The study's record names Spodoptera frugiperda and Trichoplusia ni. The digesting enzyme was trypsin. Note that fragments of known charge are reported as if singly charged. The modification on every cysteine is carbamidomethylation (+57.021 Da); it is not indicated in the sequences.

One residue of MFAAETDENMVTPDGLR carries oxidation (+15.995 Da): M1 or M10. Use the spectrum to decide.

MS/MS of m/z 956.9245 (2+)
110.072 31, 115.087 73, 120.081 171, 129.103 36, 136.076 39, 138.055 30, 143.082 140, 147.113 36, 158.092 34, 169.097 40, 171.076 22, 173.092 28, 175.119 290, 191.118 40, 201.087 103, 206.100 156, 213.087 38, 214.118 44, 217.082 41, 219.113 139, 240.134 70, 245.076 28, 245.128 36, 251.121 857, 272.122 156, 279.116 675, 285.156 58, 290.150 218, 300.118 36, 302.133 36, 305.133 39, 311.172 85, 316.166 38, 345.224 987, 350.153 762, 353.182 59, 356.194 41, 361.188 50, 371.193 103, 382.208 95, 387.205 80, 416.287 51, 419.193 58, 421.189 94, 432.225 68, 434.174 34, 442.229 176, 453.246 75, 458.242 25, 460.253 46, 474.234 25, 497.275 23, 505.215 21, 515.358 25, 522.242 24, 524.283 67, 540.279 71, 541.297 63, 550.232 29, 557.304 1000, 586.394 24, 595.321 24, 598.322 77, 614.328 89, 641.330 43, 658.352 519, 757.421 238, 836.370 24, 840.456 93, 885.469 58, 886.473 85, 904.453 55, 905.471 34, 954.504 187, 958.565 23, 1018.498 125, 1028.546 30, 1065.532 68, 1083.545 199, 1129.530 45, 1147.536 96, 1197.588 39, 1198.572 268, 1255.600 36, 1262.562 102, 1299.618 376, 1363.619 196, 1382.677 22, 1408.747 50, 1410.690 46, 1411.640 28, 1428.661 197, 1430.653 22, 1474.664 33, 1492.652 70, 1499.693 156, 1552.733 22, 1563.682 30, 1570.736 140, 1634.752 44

M10 fits b2 at 279.116, b3 at 350.153 and y12 at 1363.619; the alternative, M1, fails to. The position is M10, as in MFAAETDENM(ox)VTPDGLR.

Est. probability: 0.99
Fragment annotation: 115.087 int. AA-CO; 120.081 Imm-F; 143.082 int. AA; 158.092 y1-NH3; 173.092 int. AE-CO; 175.119 y1; 191.118 int. FA-CO; 201.087 int. AE; 213.087 int. PD; 217.082 int. TD; 219.113 int. FA; 245.076 int. DE; 251.121 a2; 272.122 int. AAE; 279.116 b2; 290.150 int. FAA; 302.133 int. AET; 345.224 y3; 350.153 b3; 419.193 int. FAAE; 421.189 b4; 460.253 y4; 540.279 y5-NH3; 550.232 b5; 557.304 y5; 641.330 y6-NH3; 658.352 y6; 757.421 y7; 840.456 y8-CH4SO; 904.453 y8; 954.504 y9-CH4SO; 1018.498 y9; 1083.545 y10-CH4SO; 1129.530 y10-H2O; 1147.536 y10; 1198.572 y11-CH4SO; 1262.562 y11; 1299.618 y12-CH4SO; 1363.619 y12; 1428.661 y13-CH4SO; 1474.664 y13-H2O; 1492.652 y13; 1499.693 y14-CH4SO; 1563.682 y14; 1570.736 y15-CH4SO